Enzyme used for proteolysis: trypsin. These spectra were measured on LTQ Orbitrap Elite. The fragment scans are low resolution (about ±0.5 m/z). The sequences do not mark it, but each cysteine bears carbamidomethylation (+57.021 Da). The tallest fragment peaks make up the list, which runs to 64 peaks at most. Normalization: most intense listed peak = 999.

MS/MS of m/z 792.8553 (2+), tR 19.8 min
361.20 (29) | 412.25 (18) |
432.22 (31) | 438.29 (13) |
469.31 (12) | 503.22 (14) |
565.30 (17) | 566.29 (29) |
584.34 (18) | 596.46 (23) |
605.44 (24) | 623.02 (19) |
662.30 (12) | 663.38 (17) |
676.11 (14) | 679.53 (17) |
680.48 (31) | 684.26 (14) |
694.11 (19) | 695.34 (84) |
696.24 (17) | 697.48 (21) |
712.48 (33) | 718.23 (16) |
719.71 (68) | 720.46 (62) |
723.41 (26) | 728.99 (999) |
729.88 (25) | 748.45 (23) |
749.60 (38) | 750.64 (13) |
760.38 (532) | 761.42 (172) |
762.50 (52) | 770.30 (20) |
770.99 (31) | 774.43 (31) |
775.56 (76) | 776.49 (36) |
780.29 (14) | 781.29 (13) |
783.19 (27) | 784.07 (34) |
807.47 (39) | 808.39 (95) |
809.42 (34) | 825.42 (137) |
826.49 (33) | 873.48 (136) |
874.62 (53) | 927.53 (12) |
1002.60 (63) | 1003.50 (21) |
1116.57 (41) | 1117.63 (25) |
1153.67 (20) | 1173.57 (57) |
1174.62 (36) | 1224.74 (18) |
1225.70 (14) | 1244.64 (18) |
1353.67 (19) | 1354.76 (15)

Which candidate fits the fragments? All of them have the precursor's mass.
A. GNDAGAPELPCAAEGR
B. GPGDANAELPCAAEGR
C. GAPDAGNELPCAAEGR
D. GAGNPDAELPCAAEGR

C, that is, GAPDAGNELPCAAEGR.

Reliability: 0.99
What each peak is:
- y3, 361.20
- y4, 432.22
- b7-NH3, 566.29
- y6, 663.38
- y13++, 680.48
- b8-NH3, 695.34
- b8-NH3 M+1, 696.24
- b8, 712.48
- y14++, 728.99
- y7, 760.38
- y7 M+1, 761.42
- precursor-H2O++, 784.07
- b9-H2O, 807.47
- b9-NH3, 808.39
- b9-NH3 M+1, 809.42
- b9, 825.42
- b9 M+1, 826.49
- y8, 873.48
- y8 M+1, 874.62
- y9, 1002.60
- y9 M+1, 1003.50
- y10, 1116.57
- y10 M+1, 1117.63
- y11, 1173.57
- y11 M+1, 1174.62
- b14, 1353.67
- b14 M+1, 1354.76